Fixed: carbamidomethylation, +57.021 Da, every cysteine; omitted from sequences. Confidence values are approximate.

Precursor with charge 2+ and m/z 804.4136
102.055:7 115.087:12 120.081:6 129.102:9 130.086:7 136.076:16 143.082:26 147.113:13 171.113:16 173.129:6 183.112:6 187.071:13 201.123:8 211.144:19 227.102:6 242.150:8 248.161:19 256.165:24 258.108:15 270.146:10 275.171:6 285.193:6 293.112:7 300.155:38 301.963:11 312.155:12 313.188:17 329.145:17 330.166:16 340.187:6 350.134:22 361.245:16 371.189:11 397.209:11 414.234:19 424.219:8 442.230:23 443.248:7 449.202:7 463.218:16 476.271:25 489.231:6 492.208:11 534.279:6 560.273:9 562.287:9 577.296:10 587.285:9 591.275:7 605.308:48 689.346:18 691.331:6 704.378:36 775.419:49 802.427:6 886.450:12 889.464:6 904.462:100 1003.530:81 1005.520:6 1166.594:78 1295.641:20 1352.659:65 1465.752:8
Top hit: AALGEYVEAVEDLTK
Probability correct: 99%
Modified residues: none | Chemical formula: C71H114N16O26 | Intensity explained: 80% | Backbone bonds with an ion: 13 of 14 | Precursor neutral mass: 1606.813 Da | Residues the ladder does not order: none
Ion assignments: 102.06 -> imm(E), 115.09 -> a2, 129.10 -> y1-H2O, 130.09 -> y1-NH3, 136.08 -> imm(Y), 143.08 -> b2, 147.11 -> y1, 171.11 -> int LG, 187.07 -> int GE, 242.15 -> int ALG, 248.16 -> y2, 256.17 -> b3, 285.19 -> a4, 293.11 -> int EY, 300.16 -> int LGE, 312.16 -> int DLT-H2O, 313.19 -> b4, 330.17 -> int DLT, 350.13 -> int GEY, 361.25 -> y3, 371.19 -> int ALGE, 414.23 -> a5, 424.22 -> b5-H2O, 442.23 -> b5, 449.20 -> int GEYV, 463.22 -> int LGEY, 476.27 -> y4, 587.29 -> b6-H2O, 605.31 -> y5, 704.38 -> y6, 775.42 -> y7, 886.45 -> y8-H2O, 904.46 -> y8, 1003.53 -> y9, 1166.59 -> y10, 1295.64 -> y11, 1352.66 -> y12, 1465.75 -> y13

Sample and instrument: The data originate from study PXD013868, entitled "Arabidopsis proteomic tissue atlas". Material from Arabidopsis thaliana was analysed. The sample: strain: Columbia-0; genotype: wild type. The digest was prepared with trypsin. Fragment spectra were generated by HCD and measured on Q Exactive HF.